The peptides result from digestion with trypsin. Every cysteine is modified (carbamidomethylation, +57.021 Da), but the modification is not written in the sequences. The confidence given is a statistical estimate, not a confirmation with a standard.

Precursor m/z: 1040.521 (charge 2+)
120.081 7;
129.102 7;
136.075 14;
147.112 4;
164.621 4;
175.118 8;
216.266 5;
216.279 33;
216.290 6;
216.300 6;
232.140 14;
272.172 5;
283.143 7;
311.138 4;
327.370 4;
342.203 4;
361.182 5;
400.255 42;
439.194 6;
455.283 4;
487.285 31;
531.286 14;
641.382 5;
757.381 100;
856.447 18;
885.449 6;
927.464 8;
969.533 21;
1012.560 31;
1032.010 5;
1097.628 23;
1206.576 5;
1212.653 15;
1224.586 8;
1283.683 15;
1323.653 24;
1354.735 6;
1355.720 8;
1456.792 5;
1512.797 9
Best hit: YFQEGTAADKLVPEGIEGR (0.99)
PTMs: none; Theoretical neutral mass: 2079.0273 Da; Bond coverage: 14 of 18; Order not shown by the fragments: Y1-F2, G5-T6, P13-E14, G15-I16
What each peak is: y1 +R 175.118 | y2 +G 232.140 | y3 +E 361.182 | y5 +GI 531.286 | y7 +PE 757.381 | y8 +V 856.447 | y9 +L 969.533 | y10 +K 1097.628 | y11 +D 1212.653 | y12 +A 1283.683 | y13 +A 1354.735 | y15 +GT 1512.797 | y17 2+ +QE 885.449 | b2 +YF 311.138 | b3 +Q 439.194 | b11 1224.586 | b12 +V 1323.653 | b11-H2O 1206.576 | a2 283.143 | parent-NH3 2+ 1032.010 | imm. F 120.081 | imm. Y 136.075